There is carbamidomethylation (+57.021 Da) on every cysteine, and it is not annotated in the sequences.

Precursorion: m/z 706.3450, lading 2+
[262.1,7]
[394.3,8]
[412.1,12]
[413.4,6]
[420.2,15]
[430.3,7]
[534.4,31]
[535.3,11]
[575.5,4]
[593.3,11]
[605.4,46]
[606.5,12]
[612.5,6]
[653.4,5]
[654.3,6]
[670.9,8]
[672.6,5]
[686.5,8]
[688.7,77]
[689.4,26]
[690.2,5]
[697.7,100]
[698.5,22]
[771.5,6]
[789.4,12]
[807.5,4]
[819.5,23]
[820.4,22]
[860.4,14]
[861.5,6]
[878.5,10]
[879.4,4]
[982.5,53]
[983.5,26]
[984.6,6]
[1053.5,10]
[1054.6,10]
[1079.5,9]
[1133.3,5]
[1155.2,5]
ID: IGSTAYDVANSASR (confident, 99%)
Modifications: none; Calculated mass: 1410.6739 Da; Precursor error: +1.1 ppm; Intensity explained: 66%; Cleavages seen: 8 of 13; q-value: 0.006; Observed mass: 1410.675 Da; Order not shown by the fragments: I1-T4, D7-V8, S13-R14
Peak identities:
- y2, 262.1
- b5-H2O, 412.1
- y4, 420.2
- b5, 430.3
- y5, 534.4
- y5 isotope, 535.3
- b6-H2O, 575.5
- b6, 593.3
- y6, 605.4
- y6 isotope, 606.5
- y12-H2O++, 612.5
- y7-H2O, 686.5
- precursor-H2O++, 697.7
- b8-H2O, 789.4
- b8, 807.5
- y8, 819.5
- b9-H2O, 860.4
- b9, 878.5
- b9 isotope, 879.4
- y9, 982.5
- y9 isotope, 983.5
- y10, 1053.5
- b11, 1079.5

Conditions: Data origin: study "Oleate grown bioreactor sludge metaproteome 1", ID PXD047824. Recorded for this sample: organism: bioreactor sludge microbial community; material: anaerobic bioreactor sludge; treatment: oleate (C18:1); medium: oleate; extract: SDS-PAGE gel fraction, trypsin digest; method: nanoLC-MS/MS, LTQ-Orbitrap. Digestion was done with trypsin. Method used for fragmentation: CID. Expect fragment mass errors of up to 0.5 m/z.